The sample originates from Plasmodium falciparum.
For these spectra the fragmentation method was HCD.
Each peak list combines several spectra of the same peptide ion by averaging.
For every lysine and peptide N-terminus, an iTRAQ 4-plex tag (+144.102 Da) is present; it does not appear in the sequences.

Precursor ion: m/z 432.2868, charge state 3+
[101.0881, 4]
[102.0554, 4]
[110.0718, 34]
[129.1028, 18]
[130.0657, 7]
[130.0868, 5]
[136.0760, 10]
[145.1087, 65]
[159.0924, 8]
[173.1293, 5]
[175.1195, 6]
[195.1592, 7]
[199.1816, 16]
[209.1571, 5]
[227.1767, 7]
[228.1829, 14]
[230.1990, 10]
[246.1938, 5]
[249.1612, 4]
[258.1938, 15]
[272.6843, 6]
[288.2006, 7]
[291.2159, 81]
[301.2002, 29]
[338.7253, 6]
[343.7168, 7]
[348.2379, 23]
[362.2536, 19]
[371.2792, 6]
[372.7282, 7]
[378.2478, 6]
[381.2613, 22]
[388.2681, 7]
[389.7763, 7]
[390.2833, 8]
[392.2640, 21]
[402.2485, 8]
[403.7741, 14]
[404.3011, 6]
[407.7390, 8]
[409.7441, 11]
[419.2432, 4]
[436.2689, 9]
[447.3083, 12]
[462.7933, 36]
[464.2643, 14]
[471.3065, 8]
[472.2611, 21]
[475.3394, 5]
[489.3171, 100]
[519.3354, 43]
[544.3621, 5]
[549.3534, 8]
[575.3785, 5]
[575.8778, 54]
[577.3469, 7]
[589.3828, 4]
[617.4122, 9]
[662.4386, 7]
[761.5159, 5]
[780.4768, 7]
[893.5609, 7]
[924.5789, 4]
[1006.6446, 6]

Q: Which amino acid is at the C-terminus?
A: Residue: lysine (K).

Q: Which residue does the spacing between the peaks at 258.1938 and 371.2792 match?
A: They sit 113.0854 apart, and that matches leucine or isoleucine (L/I) (residue mass 113.0841).

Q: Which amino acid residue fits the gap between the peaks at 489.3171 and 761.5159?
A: Peak-to-peak difference 272.1988; matches lysine (K) with an iTRAQ 4-plex tag, residue mass 272.1970.

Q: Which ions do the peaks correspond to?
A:
y1 +K	291.22
y2 +T	392.26
y3 +P	489.32
y4 +K	761.52
y4 2+	381.26
y5 +Y	924.58
y5 2+	462.79
y6 2+ +I	519.34
b1 +I	258.19
b2 +I	371.28
b4 2+ +YK	403.77
y3-H2O	471.31
a1	230.20
int. IYK	549.35
immonium Y	136.08
whole tag	145.11

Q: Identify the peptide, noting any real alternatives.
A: IIYKPTK
Confidence: very strong
Also possible: n/a